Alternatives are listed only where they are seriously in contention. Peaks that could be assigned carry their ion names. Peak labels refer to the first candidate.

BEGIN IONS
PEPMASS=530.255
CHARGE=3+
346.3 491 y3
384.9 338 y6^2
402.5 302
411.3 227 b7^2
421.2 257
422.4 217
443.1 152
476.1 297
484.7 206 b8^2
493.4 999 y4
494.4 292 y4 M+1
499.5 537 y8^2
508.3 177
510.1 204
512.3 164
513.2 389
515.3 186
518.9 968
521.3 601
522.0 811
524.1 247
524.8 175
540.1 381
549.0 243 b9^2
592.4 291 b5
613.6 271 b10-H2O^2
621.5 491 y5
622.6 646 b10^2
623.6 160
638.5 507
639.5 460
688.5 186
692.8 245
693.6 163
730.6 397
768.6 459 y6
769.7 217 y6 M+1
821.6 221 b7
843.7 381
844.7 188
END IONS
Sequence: GKDYQTQFQFGNR (prob. 0.99)
Mods: none | Elemental formula: C70H101N21O22 | Calculated mass: 1587.7430 Da | Explained intensity: 42% | Cleavages seen: 5 of 12 | Source protein: Mitochondrial import receptor subunit TOM40-1 (SELMODRAFT_180110, D8QNZ8) | Species: Selaginella moellendorffii | Precursor neutral mass: 1587.743 Da | Residues the ladder does not order: G1-Q5, T6-Q7, G11-R13

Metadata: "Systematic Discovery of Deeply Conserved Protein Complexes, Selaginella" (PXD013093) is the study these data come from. organism=Selaginella moellendorffii. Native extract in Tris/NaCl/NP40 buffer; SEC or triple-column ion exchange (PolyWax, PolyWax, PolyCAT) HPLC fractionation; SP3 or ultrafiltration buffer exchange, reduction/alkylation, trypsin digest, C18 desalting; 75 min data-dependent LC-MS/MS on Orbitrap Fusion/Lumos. Conditions of this sample: run type: fraction series; material: green tissue; extract: native protein extract, size exclusion chromatography; fraction: SEC fraction 06. The protein sample was treated with trypsin for digestion. Measured on Orbitrap Fusion Lumos. Fragment m/z values are accurate only to about 0.5.